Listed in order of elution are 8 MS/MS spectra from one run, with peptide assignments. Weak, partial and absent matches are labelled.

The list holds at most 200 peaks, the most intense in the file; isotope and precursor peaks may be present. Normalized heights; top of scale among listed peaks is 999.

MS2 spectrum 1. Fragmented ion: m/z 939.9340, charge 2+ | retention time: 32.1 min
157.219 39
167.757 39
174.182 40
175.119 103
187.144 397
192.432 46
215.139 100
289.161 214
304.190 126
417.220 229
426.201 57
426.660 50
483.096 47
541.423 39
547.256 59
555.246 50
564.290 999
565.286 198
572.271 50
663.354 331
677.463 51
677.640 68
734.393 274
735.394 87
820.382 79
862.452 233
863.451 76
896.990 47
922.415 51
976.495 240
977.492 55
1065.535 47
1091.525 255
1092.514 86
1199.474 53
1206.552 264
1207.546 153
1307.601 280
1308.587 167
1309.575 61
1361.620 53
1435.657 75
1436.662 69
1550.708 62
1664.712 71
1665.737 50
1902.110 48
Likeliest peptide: TLNN[Deamidated]QTDN[Deamidated]NQAVFQNR (low); alternatively TLN[Deamidated]NQTDN[Deamidated]NQAVFQNR (low)
Labelled peaks for the leading candidate:
564.290: y4
187.144: a2
663.354: y5
1307.601: y11
734.393: y6
1206.552: y10
1091.525: y9
976.495: y8
862.452: y7
417.220: y3
289.161: y2
1207.546: y10 isotope
175.119: y1
215.139: b2
735.394: y6 isotope
863.451: y7 isotope
1435.657: y12
1664.712: y14
1436.662: y12 isotope
547.256: y4-NH3
426.201: b4-H2O
977.492: y8 isotope
1199.474: b11-NH3
555.246: b5-NH3
572.271: b5

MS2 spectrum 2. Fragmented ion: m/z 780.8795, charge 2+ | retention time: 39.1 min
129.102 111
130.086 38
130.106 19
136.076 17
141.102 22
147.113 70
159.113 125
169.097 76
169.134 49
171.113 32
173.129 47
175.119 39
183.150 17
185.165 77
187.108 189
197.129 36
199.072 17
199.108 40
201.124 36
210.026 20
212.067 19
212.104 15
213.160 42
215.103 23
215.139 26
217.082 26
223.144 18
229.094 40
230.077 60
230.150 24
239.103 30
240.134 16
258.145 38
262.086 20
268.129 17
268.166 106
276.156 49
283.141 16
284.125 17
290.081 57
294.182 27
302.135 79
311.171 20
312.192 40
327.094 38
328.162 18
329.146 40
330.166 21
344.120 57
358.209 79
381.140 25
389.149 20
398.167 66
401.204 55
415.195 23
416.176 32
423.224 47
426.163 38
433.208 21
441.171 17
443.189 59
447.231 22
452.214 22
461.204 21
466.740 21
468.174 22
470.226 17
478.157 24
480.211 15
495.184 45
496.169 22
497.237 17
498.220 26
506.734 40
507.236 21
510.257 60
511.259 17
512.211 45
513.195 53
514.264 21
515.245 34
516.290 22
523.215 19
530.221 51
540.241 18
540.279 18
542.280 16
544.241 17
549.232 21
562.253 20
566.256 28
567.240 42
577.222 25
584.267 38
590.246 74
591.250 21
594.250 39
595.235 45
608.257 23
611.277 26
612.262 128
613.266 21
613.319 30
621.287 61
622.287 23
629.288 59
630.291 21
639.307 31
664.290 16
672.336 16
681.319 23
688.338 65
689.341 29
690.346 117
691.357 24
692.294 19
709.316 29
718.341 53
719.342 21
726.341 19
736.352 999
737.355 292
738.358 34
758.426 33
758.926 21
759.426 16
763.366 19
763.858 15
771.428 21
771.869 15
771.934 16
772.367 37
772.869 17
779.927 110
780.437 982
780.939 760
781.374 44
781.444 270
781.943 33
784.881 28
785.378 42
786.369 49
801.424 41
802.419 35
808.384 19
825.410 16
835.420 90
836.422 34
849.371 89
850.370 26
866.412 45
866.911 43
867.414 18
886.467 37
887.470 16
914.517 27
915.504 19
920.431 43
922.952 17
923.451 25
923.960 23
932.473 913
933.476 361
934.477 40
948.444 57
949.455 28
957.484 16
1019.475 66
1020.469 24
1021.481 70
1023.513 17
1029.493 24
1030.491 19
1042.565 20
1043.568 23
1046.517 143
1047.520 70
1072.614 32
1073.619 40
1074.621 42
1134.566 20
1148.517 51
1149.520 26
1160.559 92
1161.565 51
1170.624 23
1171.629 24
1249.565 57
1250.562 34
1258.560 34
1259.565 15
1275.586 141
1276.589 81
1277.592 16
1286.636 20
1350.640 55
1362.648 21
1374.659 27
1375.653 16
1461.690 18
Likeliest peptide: VSVDNNPVPT[Formyl]SFEK (fairly high); alternatively VSVDNNPVPTS[Formyl]FEK (very low)
Labelled peaks for the leading candidate:
736.352: y6
932.473: y8
933.476: y8 isotope
737.355: y6 isotope
187.108: b2
1046.517: y9
1275.586: y11
612.262: b6-NH3
159.113: a2
129.102: y1-H2O
268.166: b3-H2O
1160.559: y10
835.420: y7
1276.589: y11 isotope
302.135: internal-SVD
169.097: b2-H2O
590.246: internal-PT[Formyl]SFE
147.113: y1
1047.520: y9 isotope
621.287: y5-H2O
510.257: y4
230.077: internal-DN
443.189: internal-VDNN
629.288: b6
344.120: internal-DNN
401.204: b4
718.341: y6-H2O
1161.565: y10 isotope
169.134: internal-PV-CO
276.156: y2
423.224: y3
229.094: internal-NN
329.146: internal-VDN
934.477: y8 2nd isotope
130.086: y1-NH3
258.145: y2-H2O
772.367: parent-NH3^2
197.129: internal-PV
1258.560: y11-NH3
515.245: b5
836.422: y7 isotope
738.358: y6 2nd isotope
416.176: internal-SVDN
709.316: b7-NH3
294.182: internal-PVP
1374.659: y12
498.220: b5-NH3
611.277: b6-H2O
217.082: internal-T[Formyl]S
1029.493: y9-NH3
215.103: internal-VD
622.287: y5-H2O isotope
613.266: b6-NH3 isotope
466.740: y8^2
630.291: b6 isotope
591.250: internal-PT[Formyl]SFE isotope
461.204: internal-PT[Formyl]SF
719.342: y6-H2O isotope
311.171: internal-NPV
808.384: b8-NH3
726.341: b7
130.106: y1-H2O isotope
1030.491: y9-NH3 isotope
1461.690: y13
199.072: internal-T[Formyl]S-H2O
284.125: internal-SVD-H2O
511.259: y4 isotope
441.171: internal-DNNP
497.237: b5-H2O
772.869: parent-NH3^2 isotope
825.410: b8
1277.592: y11 2nd isotope
1375.653: y12 isotope
212.104: internal-NP
771.869: parent-H2O^2
1259.565: y11-NH3 isotope

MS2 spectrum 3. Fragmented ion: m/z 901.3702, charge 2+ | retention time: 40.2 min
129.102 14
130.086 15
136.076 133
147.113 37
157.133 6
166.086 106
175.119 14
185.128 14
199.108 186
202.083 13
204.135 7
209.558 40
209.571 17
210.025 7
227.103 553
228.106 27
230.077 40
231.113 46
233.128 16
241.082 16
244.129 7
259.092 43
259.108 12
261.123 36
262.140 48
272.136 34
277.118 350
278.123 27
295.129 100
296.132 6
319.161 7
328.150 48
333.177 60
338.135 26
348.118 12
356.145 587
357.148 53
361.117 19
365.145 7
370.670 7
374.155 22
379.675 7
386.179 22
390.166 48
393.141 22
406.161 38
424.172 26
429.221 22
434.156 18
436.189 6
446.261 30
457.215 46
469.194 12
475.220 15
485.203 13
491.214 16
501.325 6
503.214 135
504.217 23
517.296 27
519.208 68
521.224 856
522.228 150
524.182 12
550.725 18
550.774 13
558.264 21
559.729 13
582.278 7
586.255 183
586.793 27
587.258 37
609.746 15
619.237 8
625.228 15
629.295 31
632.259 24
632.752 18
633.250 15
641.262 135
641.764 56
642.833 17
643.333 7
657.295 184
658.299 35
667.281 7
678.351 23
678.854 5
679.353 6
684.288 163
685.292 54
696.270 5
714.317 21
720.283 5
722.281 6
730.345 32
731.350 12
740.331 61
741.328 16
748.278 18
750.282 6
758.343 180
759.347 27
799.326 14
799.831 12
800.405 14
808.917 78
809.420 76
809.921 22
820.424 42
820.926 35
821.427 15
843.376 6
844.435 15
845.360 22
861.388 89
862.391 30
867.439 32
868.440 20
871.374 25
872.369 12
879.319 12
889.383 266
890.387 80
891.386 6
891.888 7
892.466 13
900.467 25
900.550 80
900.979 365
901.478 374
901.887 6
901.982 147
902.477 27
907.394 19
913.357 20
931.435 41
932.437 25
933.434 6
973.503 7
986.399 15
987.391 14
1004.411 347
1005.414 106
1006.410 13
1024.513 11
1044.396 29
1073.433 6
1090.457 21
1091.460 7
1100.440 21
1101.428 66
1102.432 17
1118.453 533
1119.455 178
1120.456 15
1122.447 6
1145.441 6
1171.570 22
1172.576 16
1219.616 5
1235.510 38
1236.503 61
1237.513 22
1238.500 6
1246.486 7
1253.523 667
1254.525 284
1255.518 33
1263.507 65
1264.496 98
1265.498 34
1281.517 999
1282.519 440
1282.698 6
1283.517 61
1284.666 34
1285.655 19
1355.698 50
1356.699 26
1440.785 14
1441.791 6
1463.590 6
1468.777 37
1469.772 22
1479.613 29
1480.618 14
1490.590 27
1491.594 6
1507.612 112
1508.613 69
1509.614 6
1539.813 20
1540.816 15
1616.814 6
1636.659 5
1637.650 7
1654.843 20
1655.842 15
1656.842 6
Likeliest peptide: RDNAEATMN[Deamidated]NYPEEF (fairly high)
Labelled peaks:
1281.517: b11
521.224: y4
1253.523: a11
356.145: internal-PEE
227.103: internal-PE
1118.453: b10
1282.519: b11 isotope
277.118: y2-H2O
1004.411: b9
1254.525: a11 isotope
889.383: b8
199.108: internal-PE-CO
657.295: b6
586.255: b5
758.343: b7
1119.455: b10 isotope
684.288: y5
522.228: y4 isotope
503.214: y4-H2O
641.262: b11^2
136.076: Y immonium
1507.612: b13
1005.414: b9 isotope
166.086: y1
295.129: y2
1264.496: b11-NH3
861.388: a8
890.387: b8 isotope
1508.613: b13 isotope
519.208: internal-YPEE
1101.428: b10-NH3
1263.507: b11-H2O
740.331: b7-H2O
1283.517: b11 2nd isotope
641.764: b11^2 isotope
685.292: y5 isotope
357.148: internal-PEE isotope
390.166: internal-YPE
457.215: b4
259.092: internal-EE
230.077: internal-DN
406.161: y3-H2O
587.258: b5 isotope
261.123: internal-YP
658.299: b6 isotope
272.136: b2
1265.498: b11-NH3 isotope
1255.518: a11 2nd isotope
730.345: a7
862.391: a8 isotope
1479.613: a13
1044.396: y8
228.106: internal-PE isotope
278.123: y2-H2O isotope
759.347: b7 isotope
1490.590: b13-NH3
424.172: y3
338.135: internal-PEE-H2O
871.374: b8-H2O
632.259: b11-H2O^2
504.217: y4-H2O isotope
393.141: internal-N[Deamidated]NY
386.179: b3
429.221: a4
1090.457: a10
558.264: a5
1100.440: b10-H2O
913.357: y7
361.117: internal-MN[Deamidated]N
550.725: b10-H2O^2
632.752: b11-NH3^2
1102.432: b10-NH3 isotope
241.082: internal-EE-H2O
233.128: internal-YP-CO
741.328: b7-H2O isotope
633.250: b11-NH3^2 isotope
986.399: b9-H2O
1120.456: b10 2nd isotope
1480.618: a13 isotope
1006.410: b9 2nd isotope
202.083: internal-DN-CO
559.729: b10^2
524.182: internal-MN[Deamidated]NY
731.350: a7 isotope
370.670: b7-H2O^2
1637.650: b14 isotope
1091.460: a10 isotope
379.675: b7^2
1509.614: b13 2nd isotope
296.132: y2 isotope
436.189: b8-H2O^2
1491.594: b13-NH3 isotope
891.386: b8 2nd isotope
1145.441: y9
1636.659: b14

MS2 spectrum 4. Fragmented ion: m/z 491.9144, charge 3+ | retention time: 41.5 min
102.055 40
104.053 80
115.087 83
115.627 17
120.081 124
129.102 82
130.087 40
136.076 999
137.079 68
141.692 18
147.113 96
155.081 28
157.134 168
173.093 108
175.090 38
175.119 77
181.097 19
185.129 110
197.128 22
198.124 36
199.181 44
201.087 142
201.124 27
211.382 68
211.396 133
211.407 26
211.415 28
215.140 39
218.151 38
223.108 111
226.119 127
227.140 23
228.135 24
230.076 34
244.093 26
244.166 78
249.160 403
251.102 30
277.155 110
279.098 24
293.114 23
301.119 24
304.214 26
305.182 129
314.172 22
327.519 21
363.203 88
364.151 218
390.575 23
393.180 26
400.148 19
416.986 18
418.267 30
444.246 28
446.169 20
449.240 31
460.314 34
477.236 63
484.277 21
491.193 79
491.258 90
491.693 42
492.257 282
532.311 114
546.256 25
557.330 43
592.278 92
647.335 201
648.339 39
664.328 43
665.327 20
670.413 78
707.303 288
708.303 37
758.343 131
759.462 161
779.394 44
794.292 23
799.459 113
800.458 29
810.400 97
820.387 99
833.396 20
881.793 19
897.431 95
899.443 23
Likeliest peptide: AEYLVSYDNLSAK picked at isotope +1 (high)
Labelled peaks:
136.076: Y immonium
364.151: b3
647.335: y6
201.087: b2
305.182: y3
532.311: y5
173.093: a2
810.400: y7
147.113: y1
897.431: y8
129.102: y1-H2O
137.079: Y immonium isotope
477.236: b4
130.087: y1-NH3
102.055: E immonium
648.339: y6 isotope
218.151: y2
449.240: a4
418.267: y4
201.124: y2-NH3

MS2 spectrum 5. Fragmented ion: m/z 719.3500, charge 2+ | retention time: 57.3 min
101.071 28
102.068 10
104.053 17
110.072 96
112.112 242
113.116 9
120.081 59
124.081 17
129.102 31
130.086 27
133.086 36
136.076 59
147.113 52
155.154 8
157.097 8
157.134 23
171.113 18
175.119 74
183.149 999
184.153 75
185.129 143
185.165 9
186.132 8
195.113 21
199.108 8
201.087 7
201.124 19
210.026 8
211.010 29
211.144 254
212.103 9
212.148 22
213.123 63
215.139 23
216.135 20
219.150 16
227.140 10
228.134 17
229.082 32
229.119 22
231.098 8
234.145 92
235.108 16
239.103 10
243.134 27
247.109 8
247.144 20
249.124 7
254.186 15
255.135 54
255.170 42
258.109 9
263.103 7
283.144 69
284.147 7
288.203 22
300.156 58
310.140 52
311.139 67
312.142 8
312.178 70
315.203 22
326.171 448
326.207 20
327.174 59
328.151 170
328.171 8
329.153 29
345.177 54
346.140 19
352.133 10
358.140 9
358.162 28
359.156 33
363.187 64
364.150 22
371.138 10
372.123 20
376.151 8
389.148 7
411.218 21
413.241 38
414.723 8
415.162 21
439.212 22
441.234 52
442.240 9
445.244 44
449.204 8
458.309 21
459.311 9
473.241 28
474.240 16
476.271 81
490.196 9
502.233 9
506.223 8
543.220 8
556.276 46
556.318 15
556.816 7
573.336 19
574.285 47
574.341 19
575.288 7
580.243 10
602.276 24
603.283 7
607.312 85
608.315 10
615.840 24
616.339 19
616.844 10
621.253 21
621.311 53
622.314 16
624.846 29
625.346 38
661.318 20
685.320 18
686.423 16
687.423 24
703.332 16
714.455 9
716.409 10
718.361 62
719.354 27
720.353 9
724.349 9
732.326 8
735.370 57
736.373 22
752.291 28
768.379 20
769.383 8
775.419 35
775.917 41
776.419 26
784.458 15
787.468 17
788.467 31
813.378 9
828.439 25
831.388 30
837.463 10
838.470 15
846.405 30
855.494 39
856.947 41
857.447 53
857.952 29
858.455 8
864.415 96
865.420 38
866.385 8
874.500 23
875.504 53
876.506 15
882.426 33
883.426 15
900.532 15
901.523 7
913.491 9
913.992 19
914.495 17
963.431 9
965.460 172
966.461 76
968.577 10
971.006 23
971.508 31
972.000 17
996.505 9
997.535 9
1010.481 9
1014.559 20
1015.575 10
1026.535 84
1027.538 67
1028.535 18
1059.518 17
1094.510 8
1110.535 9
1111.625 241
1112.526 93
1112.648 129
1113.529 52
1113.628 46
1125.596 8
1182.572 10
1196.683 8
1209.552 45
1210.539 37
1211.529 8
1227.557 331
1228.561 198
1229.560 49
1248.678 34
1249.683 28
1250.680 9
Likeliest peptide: [Delta:H(2)C(2)]-ALDFTEQMLESK (fairly high)
Labelled peaks:
183.149: a2
326.171: b3
1227.557: y10
211.144: b2
1228.561: y10 isotope
965.460: y8
864.415: y7
1112.526: y9
234.145: y2
607.312: y5
476.271: y4
966.461: y8 isotope
184.153: a2 isotope
363.187: y3
120.081: F immonium
327.174: b3 isotope
735.370: y6
345.177: y3-H2O
147.113: y1
1113.529: y9 isotope
1229.560: y10 2nd isotope
574.285: b5
556.276: b5-H2O
1209.552: y10-H2O
445.244: a4
865.420: y7 isotope
1210.539: y10-NH3
359.156: internal-TEQ
129.102: y1-H2O
846.405: y7-H2O
831.388: b7
473.241: b4
101.071: Q immonium
243.134: internal-LE
130.086: y1-NH3
719.354: parent^2
215.139: internal-LE-CO
212.148: b2 isotope
736.373: y6 isotope
364.150: internal-DFT
229.119: internal-LD
216.135: y2-H2O
346.140: internal-DFT-H2O
201.124: internal-LD-CO
685.320: b6-H2O
104.053: M immonium
703.332: b6
474.240: b4 isotope
235.108: internal-DF-CO
371.138: internal-EQM-H2O
608.315: y5 isotope
813.378: b7-H2O
490.196: internal-TEQM
502.233: internal-EQML
258.109: internal-EQ
1094.510: y9-H2O
506.223: internal-FTEQ
231.098: internal-TE
249.124: internal-FT
263.103: internal-DF
389.148: internal-EQM
575.288: b5 isotope

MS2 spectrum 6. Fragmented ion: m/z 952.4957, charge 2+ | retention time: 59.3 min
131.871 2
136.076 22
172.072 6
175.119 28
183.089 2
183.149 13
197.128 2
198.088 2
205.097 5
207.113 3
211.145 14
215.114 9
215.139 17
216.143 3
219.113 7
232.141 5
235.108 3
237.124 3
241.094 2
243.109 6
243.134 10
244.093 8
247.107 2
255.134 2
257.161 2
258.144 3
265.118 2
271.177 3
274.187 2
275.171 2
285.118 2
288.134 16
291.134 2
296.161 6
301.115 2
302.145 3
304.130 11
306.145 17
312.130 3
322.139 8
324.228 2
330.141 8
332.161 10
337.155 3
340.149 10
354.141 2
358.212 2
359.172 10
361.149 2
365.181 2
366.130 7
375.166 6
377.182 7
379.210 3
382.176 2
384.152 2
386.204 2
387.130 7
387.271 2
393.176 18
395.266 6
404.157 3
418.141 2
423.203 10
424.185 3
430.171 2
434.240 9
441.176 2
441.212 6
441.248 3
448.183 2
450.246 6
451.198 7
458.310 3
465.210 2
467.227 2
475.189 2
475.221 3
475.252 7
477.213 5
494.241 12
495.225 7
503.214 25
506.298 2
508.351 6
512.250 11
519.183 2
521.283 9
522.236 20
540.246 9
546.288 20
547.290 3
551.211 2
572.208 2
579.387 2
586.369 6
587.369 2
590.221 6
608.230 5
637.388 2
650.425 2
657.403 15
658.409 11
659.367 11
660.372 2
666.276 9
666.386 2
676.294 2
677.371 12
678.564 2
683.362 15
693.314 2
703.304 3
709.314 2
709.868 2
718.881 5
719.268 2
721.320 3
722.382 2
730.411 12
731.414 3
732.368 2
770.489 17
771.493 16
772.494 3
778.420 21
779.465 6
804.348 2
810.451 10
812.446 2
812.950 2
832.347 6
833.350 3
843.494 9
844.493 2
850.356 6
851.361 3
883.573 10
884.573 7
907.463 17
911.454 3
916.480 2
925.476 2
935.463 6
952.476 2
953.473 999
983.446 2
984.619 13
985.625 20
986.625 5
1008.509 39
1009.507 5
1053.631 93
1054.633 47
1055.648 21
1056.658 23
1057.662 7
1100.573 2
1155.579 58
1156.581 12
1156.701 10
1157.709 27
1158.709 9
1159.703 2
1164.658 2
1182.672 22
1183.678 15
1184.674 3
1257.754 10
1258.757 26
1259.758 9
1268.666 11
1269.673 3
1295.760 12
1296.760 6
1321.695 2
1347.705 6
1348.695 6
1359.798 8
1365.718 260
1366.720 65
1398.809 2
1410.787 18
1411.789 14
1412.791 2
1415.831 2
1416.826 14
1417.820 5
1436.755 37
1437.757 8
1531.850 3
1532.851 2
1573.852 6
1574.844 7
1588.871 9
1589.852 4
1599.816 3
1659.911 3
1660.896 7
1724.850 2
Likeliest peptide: GGGASYDLEPILAIAAEQK picked at isotope +1 (high)
Labelled peaks:
1053.631: y10
1155.579: b12-H2O
1054.633: y10 isotope
136.076: Y immonium
1182.672: y11
778.420: y14-H2O^2
546.288: y5
1410.787: y13
1183.678: y11 isotope
1411.789: y13 isotope
1295.760: y12
1156.581: b12-H2O isotope
730.411: y7
659.367: y6
304.130: internal-ASY-H2O
215.114: a4
843.494: y8
330.141: b5
322.139: internal-ASY
475.252: y4
1574.844: y14 isotope
1660.896: y15
366.130: internal-SYD
1573.852: y14
172.072: b3
832.347: b9-H2O
590.221: b7-H2O
395.266: internal-PILA
1296.760: y12 isotope
850.356: b9
508.351: internal-PILAI
243.109: b4
608.230: b7
731.414: y7 isotope
851.361: b9 isotope
547.290: y5 isotope
312.130: b5-H2O
833.350: b9-H2O isotope
1184.674: y11 2nd isotope
703.304: b8-H2O
302.145: a5
258.144: y2-NH3
721.320: b8
275.171: y2
579.387: internal-PILAIA
1164.658: y11-H2O
1412.791: y13 2nd isotope
475.189: b6-H2O
386.204: y3-H2O
257.161: y2-H2O
844.493: y8 isotope
324.228: internal-PIL
660.372: y6 isotope

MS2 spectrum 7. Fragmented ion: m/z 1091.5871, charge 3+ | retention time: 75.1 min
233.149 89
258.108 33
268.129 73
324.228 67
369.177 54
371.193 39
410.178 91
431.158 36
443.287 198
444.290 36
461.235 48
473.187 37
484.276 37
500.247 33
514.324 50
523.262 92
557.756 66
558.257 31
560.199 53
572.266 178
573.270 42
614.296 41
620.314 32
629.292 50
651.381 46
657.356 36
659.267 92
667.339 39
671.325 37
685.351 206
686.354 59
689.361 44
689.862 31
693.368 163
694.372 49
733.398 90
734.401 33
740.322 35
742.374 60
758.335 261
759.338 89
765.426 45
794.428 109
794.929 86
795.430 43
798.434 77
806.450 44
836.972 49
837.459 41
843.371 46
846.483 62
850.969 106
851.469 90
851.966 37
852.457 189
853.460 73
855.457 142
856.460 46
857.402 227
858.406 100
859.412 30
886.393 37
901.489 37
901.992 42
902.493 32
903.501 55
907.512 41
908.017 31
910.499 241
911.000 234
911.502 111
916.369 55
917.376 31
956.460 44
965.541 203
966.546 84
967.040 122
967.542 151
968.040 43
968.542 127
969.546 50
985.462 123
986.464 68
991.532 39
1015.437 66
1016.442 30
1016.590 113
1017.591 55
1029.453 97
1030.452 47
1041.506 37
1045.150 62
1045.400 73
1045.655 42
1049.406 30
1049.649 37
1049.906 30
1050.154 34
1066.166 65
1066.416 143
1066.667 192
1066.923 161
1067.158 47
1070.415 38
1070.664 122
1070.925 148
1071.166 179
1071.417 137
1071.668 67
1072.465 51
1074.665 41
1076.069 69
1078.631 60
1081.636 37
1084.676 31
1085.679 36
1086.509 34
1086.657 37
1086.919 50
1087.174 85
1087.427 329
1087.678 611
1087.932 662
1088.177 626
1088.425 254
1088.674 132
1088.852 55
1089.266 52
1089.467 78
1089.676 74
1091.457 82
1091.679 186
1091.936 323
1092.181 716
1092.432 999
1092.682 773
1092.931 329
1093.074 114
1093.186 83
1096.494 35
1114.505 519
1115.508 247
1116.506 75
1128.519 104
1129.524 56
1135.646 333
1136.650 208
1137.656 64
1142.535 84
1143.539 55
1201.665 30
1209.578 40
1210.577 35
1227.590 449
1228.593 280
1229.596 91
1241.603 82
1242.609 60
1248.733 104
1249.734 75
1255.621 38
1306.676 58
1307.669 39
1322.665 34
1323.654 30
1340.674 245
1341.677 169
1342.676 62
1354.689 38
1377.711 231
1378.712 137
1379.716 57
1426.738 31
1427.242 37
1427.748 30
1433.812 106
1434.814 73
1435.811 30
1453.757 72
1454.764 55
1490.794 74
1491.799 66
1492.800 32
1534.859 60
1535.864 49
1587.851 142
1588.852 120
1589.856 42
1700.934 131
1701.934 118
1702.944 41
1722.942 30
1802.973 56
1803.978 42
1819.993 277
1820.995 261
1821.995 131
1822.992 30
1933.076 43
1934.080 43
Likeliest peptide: VVWDEEVQELILPSTTGQLGILSNHAPLLT (high)
Labelled peaks:
1114.505: b9
1227.590: b10
1135.646: y11
1228.593: b10 isotope
1819.993: y18
1820.995: y18 isotope
758.335: b6
1115.508: b9 isotope
1340.674: b11
910.499: y18^2
911.000: y18^2 isotope
857.402: b7
1136.650: y11 isotope
965.541: y9
443.287: y4
852.457: y8
572.266: internal-PSTTGQ
1341.677: b11 isotope
967.542: y19^2 isotope
1821.995: y18 2nd isotope
985.462: b8
967.040: y19^2
911.502: y18^2 2nd isotope
1433.812: y14
1248.733: y12
858.406: b7 isotope
1229.596: b10 2nd isotope
410.178: internal-SNHA
759.338: b6 isotope
233.149: y2
966.546: y9 isotope
1249.734: y12 isotope
1116.506: b9 2nd isotope
1434.814: y14 isotope
853.460: y8 isotope
1453.757: b12
986.464: b8 isotope
324.228: internal-ILP
1137.656: y11 2nd isotope
1342.676: b11 2nd isotope
1078.631: y10
1534.859: y15
1802.973: y18-NH3
1454.764: b12 isotope
560.199: internal-WDEE
629.292: b5
514.324: y5
1535.864: y15 isotope
651.381: y6
765.426: y7
1933.076: y19
968.040: y19^2 2nd isotope
1934.080: y19 isotope
1803.978: y18-NH3 isotope
901.992: y18-H2O^2 isotope
573.270: internal-PSTTGQ isotope
1209.578: b10-H2O
371.193: internal-QEL
473.187: internal-DEEV
901.489: y18-H2O^2
484.276: internal-QELI
444.290: y4 isotope
431.158: internal-WDE
1210.577: b10-H2O isotope
740.322: b6-H2O
1096.494: b9-H2O
1086.509: a9
1322.665: b11-H2O
500.247: b4
902.493: y18-H2O^2 2nd isotope
859.412: b7 2nd isotope
1435.811: y14 2nd isotope
1822.992: y18 3rd isotope
1722.942: y17

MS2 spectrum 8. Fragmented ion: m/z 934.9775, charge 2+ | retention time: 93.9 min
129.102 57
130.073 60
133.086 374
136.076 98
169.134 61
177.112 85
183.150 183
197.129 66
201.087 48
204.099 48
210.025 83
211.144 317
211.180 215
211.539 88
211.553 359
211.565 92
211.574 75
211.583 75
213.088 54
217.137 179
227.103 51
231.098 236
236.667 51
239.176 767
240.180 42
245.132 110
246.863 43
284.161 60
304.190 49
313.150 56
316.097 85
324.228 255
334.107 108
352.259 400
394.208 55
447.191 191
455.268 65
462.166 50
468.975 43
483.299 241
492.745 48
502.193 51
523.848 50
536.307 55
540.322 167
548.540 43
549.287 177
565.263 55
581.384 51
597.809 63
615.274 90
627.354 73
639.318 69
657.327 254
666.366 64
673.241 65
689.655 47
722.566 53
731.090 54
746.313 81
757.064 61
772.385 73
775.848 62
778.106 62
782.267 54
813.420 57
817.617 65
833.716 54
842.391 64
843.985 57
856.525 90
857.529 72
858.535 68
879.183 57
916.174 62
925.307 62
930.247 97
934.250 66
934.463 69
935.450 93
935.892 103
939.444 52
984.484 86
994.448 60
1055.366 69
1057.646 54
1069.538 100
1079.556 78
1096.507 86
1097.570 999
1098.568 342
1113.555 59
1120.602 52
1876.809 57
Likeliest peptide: [Delta:H(2)C(2)]-VLIMGSGEGNLPIIMSDP (fairly high)
Labelled peaks:
1097.570: b11
239.176: b2
352.259: b3
1098.568: b11 isotope
324.228: internal-LPI
657.327: y6-H2O
483.299: b4
231.098: y2
211.180: a2
447.191: internal-IMSD
540.322: b5
334.107: internal-MSD
984.484: b10
316.097: internal-MSD-H2O
1079.556: b11-H2O
627.354: b6
772.385: y7
455.268: internal-PIIM
666.366: b7-H2O
813.420: b8
213.088: y2-H2O
240.180: b2 isotope

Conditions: Organism: Synechocystis sp. PCC 6803 substr. GT-I. The study asks why oscillating transcription under day-night cycles does not translate into oscillating protein levels in cyanobacteria. Synechocystis sp. PCC 6803 was grown in a turbidostat photobioreactor under an artificial sinusoidal day-night light regime and sampled at five diurnal time points in duplicate. The runs are the shotgun proteomics layer of a transcriptome, translatome and proteome comparison. Experimental condition: strain: PCC 6803 substrain GT-I; material: cells; medium: BG-11; setting: turbidostat photobioreactor, artificial day-night light regime, 7% CO2. Enzymatic digestion was performed using trypsin. Setup: Q Exactive HF, HCD.